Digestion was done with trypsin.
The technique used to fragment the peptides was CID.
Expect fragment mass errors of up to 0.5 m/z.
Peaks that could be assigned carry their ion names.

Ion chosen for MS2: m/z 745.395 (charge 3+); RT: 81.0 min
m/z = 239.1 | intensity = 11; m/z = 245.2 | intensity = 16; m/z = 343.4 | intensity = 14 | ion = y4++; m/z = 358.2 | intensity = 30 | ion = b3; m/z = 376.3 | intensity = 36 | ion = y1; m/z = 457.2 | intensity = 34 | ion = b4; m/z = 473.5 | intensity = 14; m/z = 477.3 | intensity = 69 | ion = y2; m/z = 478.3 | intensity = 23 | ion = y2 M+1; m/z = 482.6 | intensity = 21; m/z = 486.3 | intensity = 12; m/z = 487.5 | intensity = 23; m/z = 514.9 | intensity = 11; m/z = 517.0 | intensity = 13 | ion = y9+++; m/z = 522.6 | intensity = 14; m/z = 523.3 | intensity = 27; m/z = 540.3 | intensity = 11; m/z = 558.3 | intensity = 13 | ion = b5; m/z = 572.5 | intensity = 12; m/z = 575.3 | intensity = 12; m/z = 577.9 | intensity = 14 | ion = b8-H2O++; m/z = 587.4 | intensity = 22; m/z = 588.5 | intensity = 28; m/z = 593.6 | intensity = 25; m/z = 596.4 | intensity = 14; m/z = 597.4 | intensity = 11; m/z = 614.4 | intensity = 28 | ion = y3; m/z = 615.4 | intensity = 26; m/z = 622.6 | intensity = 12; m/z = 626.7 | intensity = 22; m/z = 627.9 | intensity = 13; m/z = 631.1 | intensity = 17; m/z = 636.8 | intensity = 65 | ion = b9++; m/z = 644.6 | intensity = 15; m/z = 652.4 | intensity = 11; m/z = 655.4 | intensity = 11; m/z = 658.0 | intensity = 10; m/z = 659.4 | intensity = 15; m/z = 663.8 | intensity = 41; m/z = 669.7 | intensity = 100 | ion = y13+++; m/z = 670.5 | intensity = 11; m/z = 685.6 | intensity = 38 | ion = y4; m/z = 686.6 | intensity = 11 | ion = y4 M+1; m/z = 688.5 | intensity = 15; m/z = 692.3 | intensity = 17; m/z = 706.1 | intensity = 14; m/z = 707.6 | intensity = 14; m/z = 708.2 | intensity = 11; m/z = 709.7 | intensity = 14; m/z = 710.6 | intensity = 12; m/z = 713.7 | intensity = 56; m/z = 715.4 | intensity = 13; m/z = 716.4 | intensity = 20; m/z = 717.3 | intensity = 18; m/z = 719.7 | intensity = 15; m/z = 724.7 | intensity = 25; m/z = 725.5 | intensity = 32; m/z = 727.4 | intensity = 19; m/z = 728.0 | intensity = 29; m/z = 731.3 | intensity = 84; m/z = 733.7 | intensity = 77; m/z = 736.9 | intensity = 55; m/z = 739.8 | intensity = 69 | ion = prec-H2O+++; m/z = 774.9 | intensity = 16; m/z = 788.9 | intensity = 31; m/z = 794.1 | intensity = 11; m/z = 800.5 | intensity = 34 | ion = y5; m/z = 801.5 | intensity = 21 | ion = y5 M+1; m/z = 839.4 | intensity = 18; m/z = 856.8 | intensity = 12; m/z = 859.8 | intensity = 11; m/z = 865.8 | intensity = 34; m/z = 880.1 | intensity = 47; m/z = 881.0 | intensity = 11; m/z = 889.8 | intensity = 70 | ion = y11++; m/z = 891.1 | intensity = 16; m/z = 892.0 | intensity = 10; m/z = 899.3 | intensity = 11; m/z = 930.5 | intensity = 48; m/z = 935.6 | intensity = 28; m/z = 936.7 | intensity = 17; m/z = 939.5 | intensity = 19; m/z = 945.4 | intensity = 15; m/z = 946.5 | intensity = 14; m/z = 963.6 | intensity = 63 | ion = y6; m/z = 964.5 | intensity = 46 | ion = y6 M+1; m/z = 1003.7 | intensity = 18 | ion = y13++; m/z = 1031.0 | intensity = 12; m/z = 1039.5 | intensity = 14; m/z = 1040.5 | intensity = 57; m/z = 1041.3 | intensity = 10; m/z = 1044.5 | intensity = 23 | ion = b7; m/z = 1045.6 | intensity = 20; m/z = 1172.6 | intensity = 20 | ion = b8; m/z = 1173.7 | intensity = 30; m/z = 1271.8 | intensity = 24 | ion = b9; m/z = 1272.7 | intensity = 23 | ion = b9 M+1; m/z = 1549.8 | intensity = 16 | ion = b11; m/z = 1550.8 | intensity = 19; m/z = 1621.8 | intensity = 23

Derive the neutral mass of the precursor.
M = (m/z − 1.00728) × 3 = 2233.163 Da.

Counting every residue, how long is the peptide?
Number of residues: 15.

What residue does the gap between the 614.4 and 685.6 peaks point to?
The separation is 71.2, consistent with alanine (A) at residue mass 71.0.

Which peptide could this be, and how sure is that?
[Acetyl]-ADEVTEK[TMT6plex]QVYDAHTK[TMT6plex] [99%]

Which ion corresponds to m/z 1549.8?
The peak at m/z 1549.8 comes from b11, that is, the first 11 residues (ADEVTEKQVYD), charge 1+.

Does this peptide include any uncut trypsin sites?
The enzyme failed to cut after K7, giving a count of 1.